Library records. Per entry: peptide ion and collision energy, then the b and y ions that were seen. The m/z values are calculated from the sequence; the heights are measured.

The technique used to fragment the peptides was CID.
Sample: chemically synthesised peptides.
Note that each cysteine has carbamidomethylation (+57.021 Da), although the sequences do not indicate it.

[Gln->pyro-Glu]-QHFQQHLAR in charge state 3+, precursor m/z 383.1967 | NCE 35
175.119 / 70 [y1]
246.156 / 240 [y2]
248.653 / 10 [y4²⁺]
249.098 / 1000 [b2]
262.616 / 10 [b4²⁺]
312.682 / 40 [y5²⁺]
326.646 / 20 [b5²⁺]
359.240 / 610 [y3]
395.175 / 130 [b6²⁺]
396.167 / 220 [b3]
450.246 / 950 [y7²⁺]
451.717 / 60 [b7²⁺]
487.236 / 60 [b8²⁺]
496.299 / 240 [y4]
518.775 / 10 [y8²⁺]
524.225 / 100 [b4]
624.358 / 130 [y5]
652.284 / 70 [b5]
789.343 / 20 [b6]

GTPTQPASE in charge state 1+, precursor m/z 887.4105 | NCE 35
403.182 / 540 [y4]
485.235 / 180 [b5]
531.241 / 60 [y5]
582.288 / 30 [b6]
653.325 / 60 [b7]
729.341 / 1000 [y7]
740.357 / 110 [b8]

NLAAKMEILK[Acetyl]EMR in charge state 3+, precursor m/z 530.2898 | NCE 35
228.134 / 80 [b2]
299.171 / 30 [b3]
306.159 / 20 [y2]
359.699 / 30 [y5²⁺]
416.241 / 10 [y6²⁺]
435.202 / 40 [y3]
436.239 / 20 [b8²⁺]
492.781 / 40 [b9²⁺]
577.834 / 20 [b10²⁺]
605.308 / 60 [y4]
610.331 / 20 [y9²⁺]
642.355 / 30 [b11²⁺]
645.849 / 140 [y10²⁺]
681.368 / 1000 [y11²⁺]
707.875 / 10 [b12²⁺]
718.392 / 30 [y5]
758.387 / 10 [b7]
871.471 / 30 [b8]

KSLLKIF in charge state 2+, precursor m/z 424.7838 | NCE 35
166.086 / 360 [y1]
216.134 / 40 [b2]
260.678 / 10 [y4²⁺]
279.170 / 300 [y2]
317.220 / 10 [y5²⁺]
329.218 / 20 [b3]
342.244 / 250 [b6²⁺]
407.265 / 390 [y3]
442.302 / 180 [b4]
520.349 / 130 [y4]
570.397 / 420 [b5]
633.433 / 230 [y5]
683.481 / 400 [b6]
720.465 / 1000 [y6]

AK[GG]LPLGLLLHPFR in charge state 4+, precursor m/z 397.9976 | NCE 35
261.494 / 10 [y6³⁺]
262.663 / 80 [b4²⁺]
278.653 / 80 [y4²⁺]
299.189 / 60 [y7³⁺]
314.182 / 60 [b2]
318.196 / 90 [y8³⁺]
319.205 / 110 [b5²⁺]
335.195 / 100 [y5²⁺]
347.716 / 50 [b6²⁺]
355.890 / 20 [y9³⁺]
388.241 / 500 [y10³⁺]
391.737 / 140 [y6²⁺]
404.258 / 20 [b7²⁺]
419.240 / 40 [y3]
425.936 / 80 [y11³⁺]
427.266 / 110 [b3]
448.279 / 80 [y7²⁺]
460.800 / 40 [b8²⁺]
476.790 / 1000 [y8²⁺]
524.319 / 110 [b4]
533.332 / 100 [y9²⁺]
556.299 / 20 [y4]
581.858 / 160 [y10²⁺]
637.403 / 40 [b5]
638.400 / 20 [y11²⁺]
694.425 / 40 [b6]
807.509 / 20 [b7]

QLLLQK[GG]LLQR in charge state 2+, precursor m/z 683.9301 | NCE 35
242.150 / 170 [b2]
303.178 / 720 [y2]
355.234 / 390 [b3]
386.245 / 10 [y5²⁺]
416.262 / 930 [y3]
450.275 / 160 [y6²⁺]
468.318 / 150 [b4]
506.817 / 440 [y7²⁺]
529.346 / 790 [y4]
532.845 / 20 [b8²⁺]
563.359 / 540 [y8²⁺]
596.377 / 120 [b5]
619.901 / 150 [y9²⁺]
771.484 / 1000 [y5]
838.515 / 150 [b6]
899.542 / 980 [y6]
951.599 / 200 [b7]
1012.626 / 480 [y7]
1064.683 / 250 [b8]
1125.710 / 330 [y8]
1192.741 / 240 [b9]
1238.794 / 20 [y9]

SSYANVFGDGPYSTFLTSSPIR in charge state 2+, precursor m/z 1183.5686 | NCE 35
385.256 / 80 [y3]
472.288 / 130 [y4]
523.215 / 30 [b5]
559.320 / 280 [y5]
622.283 / 200 [b6]
660.367 / 430 [y6]
769.352 / 120 [b7]
770.886 / 60 [y14²⁺]
773.452 / 280 [y7]
799.396 / 10 [y15²⁺]
826.373 / 40 [b8]
872.931 / 80 [y16²⁺]
920.520 / 300 [y8]
922.465 / 40 [y17²⁺]
941.400 / 220 [b9]
979.486 / 170 [y18²⁺]
998.421 / 80 [b10]
1015.005 / 50 [y19²⁺]
1021.568 / 240 [y9]
1096.537 / 150 [y20²⁺]
1108.600 / 360 [y10]
1140.053 / 20 [y21²⁺]
1258.537 / 100 [b12]
1271.663 / 20 [y11]
1345.570 / 60 [b13]
1368.716 / 350 [y12]
1425.737 / 940 [y13]
1446.617 / 60 [b14]
1540.764 / 300 [y14]
1593.686 / 70 [b15]
1597.786 / 1000 [y15]
1706.770 / 180 [b16]
1744.854 / 1000 [y16]
1807.817 / 140 [b17]
1843.922 / 130 [y17]
1894.849 / 80 [b18]
1957.965 / 50 [y18]
1981.881 / 70 [b19]

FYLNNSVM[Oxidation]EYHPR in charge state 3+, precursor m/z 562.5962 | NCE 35
272.172 / 20 [y2]
311.139 / 120 [b2]
409.231 / 20 [y3]
424.223 / 40 [b3]
474.224 / 20 [y7²⁺]
517.740 / 40 [y8²⁺]
574.761 / 30 [y9²⁺]
631.783 / 240 [y10²⁺]
688.325 / 1000 [y11²⁺]
769.856 / 110 [y12²⁺]
848.372 / 20 [y6]

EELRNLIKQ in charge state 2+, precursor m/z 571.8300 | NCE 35
259.092 / 20 [b2]
275.171 / 230 [y2]
378.206 / 30 [b6²⁺]
388.255 / 60 [y3]
434.748 / 30 [b7²⁺]
442.787 / 350 [y7²⁺]
498.795 / 40 [b8²⁺]
501.340 / 20 [y4]
507.309 / 160 [y8²⁺]
528.278 / 80 [b4]
615.382 / 20 [y5]
642.321 / 30 [b5]
755.405 / 160 [b6]
771.484 / 20 [y6]
868.489 / 1000 [b7]
884.568 / 40 [y7]
996.584 / 480 [b8]